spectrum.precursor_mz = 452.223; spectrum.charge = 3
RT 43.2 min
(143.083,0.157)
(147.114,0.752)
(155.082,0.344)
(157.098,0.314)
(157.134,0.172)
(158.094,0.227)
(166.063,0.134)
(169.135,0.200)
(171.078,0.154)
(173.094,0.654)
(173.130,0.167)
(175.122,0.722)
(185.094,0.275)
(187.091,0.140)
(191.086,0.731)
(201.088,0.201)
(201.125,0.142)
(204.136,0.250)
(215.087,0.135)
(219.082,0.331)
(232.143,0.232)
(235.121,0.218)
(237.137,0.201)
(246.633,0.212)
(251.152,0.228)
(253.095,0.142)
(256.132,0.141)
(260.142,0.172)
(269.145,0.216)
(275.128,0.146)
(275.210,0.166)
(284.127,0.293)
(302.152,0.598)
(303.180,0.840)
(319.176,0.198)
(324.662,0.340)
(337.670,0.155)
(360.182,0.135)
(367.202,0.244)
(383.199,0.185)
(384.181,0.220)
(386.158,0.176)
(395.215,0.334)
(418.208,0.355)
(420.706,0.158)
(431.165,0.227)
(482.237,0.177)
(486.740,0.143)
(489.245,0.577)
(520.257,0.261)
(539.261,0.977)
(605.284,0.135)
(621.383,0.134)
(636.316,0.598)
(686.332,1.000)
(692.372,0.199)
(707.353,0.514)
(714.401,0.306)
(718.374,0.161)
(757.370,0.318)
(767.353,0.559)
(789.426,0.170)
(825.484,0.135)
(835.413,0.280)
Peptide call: (cam)-PEVHQAFADAGR - 0.80; else PE(cam)VHQAFADAGR - 0.10
Same sequence; the site is what is uncertain.
Species: Bombyx mori
Ion assignments (top candidate): 155.082 b1, 158.094 y1-NH3, 175.122 y1, 232.143 y2, 256.132 a2, 284.127 b2, 303.180 y3, 324.662 b5^2, 360.182 b6^2, 383.199 b3, 418.208 y4, 486.740 y9^2, 489.245 y5, 520.257 b4, 636.316 y6, 707.353 y7, 835.413 y8

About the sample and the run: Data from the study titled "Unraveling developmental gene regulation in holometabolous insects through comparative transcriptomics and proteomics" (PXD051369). The sample is from Bombyx mori. Experimental condition: material: whole animal; time: egg, freshly laid (white); stage: egg. The peptides come from proteins digested with trypsin. For these measurements the instrument was Orbitrap Exploris 480 and fragmentation was done by HCD.